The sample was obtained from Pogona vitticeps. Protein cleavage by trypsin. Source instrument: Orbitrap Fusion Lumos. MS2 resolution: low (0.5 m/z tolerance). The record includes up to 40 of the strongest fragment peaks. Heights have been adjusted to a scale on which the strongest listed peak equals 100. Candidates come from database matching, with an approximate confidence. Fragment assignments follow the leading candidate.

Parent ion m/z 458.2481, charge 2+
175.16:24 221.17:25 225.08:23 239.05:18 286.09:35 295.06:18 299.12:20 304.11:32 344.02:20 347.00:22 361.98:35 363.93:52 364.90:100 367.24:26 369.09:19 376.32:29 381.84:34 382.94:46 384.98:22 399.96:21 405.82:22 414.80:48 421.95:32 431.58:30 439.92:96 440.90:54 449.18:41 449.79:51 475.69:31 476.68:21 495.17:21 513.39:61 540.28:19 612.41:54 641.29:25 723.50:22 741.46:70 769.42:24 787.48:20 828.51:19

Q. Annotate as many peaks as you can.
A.
175.16	b(2)
286.09	b(3)-H2O
304.11	b(3)
376.32	y(3)
414.80	y(7)^2
449.18	precursor-H2O^2
513.39	y(4)
540.28	b(5)
612.41	y(5)
641.29	b(6)
723.50	y(6)-H2O
741.46	y(6)
769.42	b(7)
828.51	y(7)

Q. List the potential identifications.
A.
  SSEVHTKK [confident, 99%]

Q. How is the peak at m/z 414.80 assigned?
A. m/z 414.80 is y(7)^2: the last 7 residues (SEVHTKK), charge 2+.

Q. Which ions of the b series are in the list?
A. b2, b3, b5, b6 and b7.